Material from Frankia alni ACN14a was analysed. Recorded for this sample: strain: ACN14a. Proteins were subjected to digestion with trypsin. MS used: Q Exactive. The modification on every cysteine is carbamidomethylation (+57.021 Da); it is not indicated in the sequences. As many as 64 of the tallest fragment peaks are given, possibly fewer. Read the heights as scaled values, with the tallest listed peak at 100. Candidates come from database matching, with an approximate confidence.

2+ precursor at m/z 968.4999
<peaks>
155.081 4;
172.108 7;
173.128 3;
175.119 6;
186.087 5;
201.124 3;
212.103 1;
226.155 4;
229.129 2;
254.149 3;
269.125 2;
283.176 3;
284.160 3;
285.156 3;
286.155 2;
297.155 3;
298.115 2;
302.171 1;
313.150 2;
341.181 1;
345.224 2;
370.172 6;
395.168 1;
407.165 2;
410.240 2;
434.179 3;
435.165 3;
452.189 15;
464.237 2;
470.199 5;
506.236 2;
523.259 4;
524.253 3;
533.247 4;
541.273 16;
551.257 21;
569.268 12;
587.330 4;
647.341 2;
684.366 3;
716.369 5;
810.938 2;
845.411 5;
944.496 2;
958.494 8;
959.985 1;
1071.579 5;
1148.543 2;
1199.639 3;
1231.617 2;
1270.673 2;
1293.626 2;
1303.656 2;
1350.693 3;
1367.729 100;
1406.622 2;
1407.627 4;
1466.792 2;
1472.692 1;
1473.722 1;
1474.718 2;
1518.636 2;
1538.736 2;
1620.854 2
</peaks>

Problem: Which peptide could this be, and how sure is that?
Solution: SGGGGPGVPAQILEENQGLR
Reliability: 99%

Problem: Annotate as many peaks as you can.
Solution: 1367.729 = y12; 551.257 = b8-H2O; 541.273 = a8; 452.189 = b7-H2O; 569.268 = b8; 958.494 = y8; 175.119 = y1; 470.199 = b7; 1071.579 = y9; 845.411 = y7; 716.369 = y6; 186.087 = internal QG; 155.081 = internal GP; 587.330 = y5; 254.149 = internal PGV; 684.366 = y12++; 1350.693 = y12-NH3; 297.155 = internal PAQ; 1199.639 = y10; 1270.673 = y11; 345.224 = y3; 810.938 = y15++; 1466.792 = y13; 298.115 = b5-H2O; 410.240 = internal PAQI; 269.125 = internal GGGP; 959.985 = precursor-NH3++; 395.168 = b6-H2O; 212.103 = internal GGP

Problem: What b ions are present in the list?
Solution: b7 and b8.

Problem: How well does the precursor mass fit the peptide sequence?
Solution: From the calculated m/z, 968.4978, an error of +2.2 ppm follows.

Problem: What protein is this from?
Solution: Cell wall synthesis protein Wag31 (FRAAL2205, Q0RNN2), residues 58 to 77.